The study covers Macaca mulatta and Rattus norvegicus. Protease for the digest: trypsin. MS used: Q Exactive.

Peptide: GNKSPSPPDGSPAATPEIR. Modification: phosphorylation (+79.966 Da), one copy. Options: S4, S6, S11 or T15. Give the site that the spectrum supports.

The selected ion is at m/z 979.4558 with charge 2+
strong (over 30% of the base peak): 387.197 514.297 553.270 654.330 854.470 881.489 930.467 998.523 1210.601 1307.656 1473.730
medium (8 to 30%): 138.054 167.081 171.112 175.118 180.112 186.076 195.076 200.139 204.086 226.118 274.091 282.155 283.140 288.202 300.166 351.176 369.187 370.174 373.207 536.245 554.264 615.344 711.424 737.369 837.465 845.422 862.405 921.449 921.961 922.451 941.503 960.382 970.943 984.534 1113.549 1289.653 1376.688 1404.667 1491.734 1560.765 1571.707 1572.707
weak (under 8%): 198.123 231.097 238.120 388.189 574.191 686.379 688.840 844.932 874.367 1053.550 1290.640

The site is S6, and the peptide is written GNKSPS(ph)PPDGSPAATPEIR. S6 fits b4 at 387.197 and y15 at 1571.707; the alternative, S4, fails to. S6, not S11, is consistent with y13 2+ at 654.330, y10 at 998.523 and y13 at 1307.656. A fit to y8 at 854.470, y10 at 998.523 and y13 at 1307.656 is obtained with S6 and not with T15.

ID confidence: confident
Matched peaks:
y1 175.118
y2 288.202
y4 514.297
y5 615.344
y6 686.379
y8 854.470
y9 941.503
y10 998.523
y11 1113.549
y12 1210.601
y13 1307.656
y13 2+ 654.330
y15 1571.707
b3 300.166
b4 387.197
b9 960.382
y13-H2O 1289.653
y14-H3PO4 1376.688
y14-H3PO4 2+ 688.840
y15-H3PO4 1473.730
y15-H3PO4 2+ 737.369
y16-H3PO4 1560.765
y17-H3PO4 2+ 844.932
b3-H2O 282.155
b3-NH3 283.140
b4-H2O 369.187
b4-NH3 370.174
b6-H3PO4 553.270
b9-H3PO4 862.405
precursor-H3PO4 2+ 930.467
precursor-NH3 2+ 970.943
int(PS(ph)PPD) 574.191
y15 isotope 1572.707